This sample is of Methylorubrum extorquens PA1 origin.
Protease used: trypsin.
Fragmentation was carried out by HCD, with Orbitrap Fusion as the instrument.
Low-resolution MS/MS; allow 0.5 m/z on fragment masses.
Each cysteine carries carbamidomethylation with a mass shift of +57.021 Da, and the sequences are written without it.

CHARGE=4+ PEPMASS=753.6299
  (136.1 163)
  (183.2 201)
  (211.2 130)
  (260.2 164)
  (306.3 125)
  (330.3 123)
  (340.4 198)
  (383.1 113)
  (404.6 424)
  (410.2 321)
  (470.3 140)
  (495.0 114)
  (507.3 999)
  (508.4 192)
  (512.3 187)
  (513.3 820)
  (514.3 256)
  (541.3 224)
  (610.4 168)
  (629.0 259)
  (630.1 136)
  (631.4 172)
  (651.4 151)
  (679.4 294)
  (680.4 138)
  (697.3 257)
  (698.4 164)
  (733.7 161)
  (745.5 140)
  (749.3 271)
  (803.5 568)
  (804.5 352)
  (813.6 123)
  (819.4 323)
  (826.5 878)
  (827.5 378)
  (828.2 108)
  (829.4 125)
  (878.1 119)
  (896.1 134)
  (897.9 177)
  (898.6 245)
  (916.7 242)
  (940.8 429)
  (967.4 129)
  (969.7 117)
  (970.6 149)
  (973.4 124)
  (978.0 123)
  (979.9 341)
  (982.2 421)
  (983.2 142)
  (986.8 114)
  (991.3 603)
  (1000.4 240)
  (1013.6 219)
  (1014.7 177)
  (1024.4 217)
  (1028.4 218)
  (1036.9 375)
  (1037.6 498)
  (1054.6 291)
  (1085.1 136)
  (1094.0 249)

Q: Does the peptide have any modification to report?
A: None to report.

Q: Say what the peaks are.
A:
| m/z | ion |
|---|---|
| 260.2 | y2 +LK |
| 631.4 | y5 +ELE |
| 803.5 | y7 +GD |
| 916.7 | y8 +L |
| 1013.6 | y9 +P |
| 507.3 | y9^2 |
| 979.9 | y18^2 |
| 1036.9 | y19^2 +D |
| 1094.0 | y20^2 +I |
| 513.3 | b5 |
| 610.4 | b6 +P |
| 697.3 | b7 +S |
| 826.5 | b8 +E |
| 470.3 | b9^2 +I |
| 1054.6 | b10 +D |
| 1000.4 | b19^2 |
| 211.2 | b2-NH3 |
| 679.4 | b7-H2O |
| 940.8 | b18-H2O^2 |
| 991.3 | b19-H2O^2 |
| 136.1 | Y immonium |
| 514.3 | b5 M+1 |
| 680.4 | b7-H2O M+1 |
| 804.5 | y7 M+1 |
| 827.5 | b8 M+1 |
| 1014.7 | y9 M+1 |

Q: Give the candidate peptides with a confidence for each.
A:
  RAGIDPSEIDYINAHGTSTPLGDELELK (99%)

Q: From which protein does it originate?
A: 3-oxoacyl-[acyl-carrier-protein] synthase 2 (fabF, A0AAX3WIU5), residues 297 to 324 (other genes whose proteins hold it: 1).

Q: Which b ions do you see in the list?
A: b5, b6, b7, b8, b9, b10 and b19.

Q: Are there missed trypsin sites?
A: 1 missed, following R1.

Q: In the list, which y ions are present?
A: y2, y5, y7, y8, y9, y18, y19 and y20.